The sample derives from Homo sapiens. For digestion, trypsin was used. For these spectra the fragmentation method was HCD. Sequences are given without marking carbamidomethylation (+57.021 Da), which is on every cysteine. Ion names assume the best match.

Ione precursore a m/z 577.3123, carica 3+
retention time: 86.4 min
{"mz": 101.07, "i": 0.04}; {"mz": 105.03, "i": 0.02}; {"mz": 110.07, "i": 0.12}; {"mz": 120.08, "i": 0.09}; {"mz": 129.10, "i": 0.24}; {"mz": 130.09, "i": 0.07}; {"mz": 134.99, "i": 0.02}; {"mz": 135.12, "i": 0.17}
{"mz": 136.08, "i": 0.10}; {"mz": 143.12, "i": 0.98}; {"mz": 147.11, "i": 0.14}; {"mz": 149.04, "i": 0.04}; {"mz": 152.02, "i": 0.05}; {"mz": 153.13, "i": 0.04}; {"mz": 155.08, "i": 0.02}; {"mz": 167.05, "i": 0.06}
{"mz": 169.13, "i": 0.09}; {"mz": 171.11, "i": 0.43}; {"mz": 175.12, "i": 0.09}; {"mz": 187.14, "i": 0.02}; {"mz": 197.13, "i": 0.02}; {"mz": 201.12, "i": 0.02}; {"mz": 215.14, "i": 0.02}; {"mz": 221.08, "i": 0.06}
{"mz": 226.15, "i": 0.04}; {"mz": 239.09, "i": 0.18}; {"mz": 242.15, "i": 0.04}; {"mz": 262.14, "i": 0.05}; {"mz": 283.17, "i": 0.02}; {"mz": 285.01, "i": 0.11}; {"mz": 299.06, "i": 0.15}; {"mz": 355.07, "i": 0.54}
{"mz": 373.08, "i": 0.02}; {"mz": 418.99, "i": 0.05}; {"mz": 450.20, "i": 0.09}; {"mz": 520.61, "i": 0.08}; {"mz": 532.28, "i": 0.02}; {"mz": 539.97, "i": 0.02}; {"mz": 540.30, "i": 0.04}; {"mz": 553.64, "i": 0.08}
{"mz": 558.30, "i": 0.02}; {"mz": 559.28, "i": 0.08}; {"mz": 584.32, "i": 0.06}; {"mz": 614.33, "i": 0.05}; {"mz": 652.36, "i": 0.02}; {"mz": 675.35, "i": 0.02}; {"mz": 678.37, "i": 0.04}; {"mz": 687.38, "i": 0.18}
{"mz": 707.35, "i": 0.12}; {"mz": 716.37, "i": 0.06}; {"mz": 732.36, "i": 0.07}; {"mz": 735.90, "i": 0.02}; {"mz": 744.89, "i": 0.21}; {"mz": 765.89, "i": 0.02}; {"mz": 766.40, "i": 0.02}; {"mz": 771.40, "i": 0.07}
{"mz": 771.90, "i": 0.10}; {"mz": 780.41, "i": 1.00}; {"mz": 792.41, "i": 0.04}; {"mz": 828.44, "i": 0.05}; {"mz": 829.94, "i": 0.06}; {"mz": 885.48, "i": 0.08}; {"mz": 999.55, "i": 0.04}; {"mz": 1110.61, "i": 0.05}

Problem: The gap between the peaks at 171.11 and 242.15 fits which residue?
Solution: For a gap of 71.04, the match is alanine (A), with residue mass 71.04.

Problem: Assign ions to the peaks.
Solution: 147.11 (y1 +K); 262.14 (y2 +D); 450.20 (y4 +GM); 675.35 (y6 +PK); 732.36 (y7 +G); 687.38 (y13^2); 744.89 (y14^2 +D); 780.41 (y15^2 +A); 520.61 (y15^3); 829.94 (y16^2 +V); 553.64 (y16^3); 171.11 (b2 +AV); 242.15 (b3 +A); 885.48 (b9); 792.41 (b16^2); 129.10 (y1-H2O); 130.09 (y1-NH3); 678.37 (y13-H2O^2); 771.40 (y15-H2O^2); 771.90 (y15-NH3^2); 143.12 (a2); 155.08 (GP internal); 201.12 (SL internal); 226.15 (PK internal); 283.17 (GPK internal)

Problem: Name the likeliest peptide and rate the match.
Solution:
1. AVADAIRTSLGPKGMDK [high]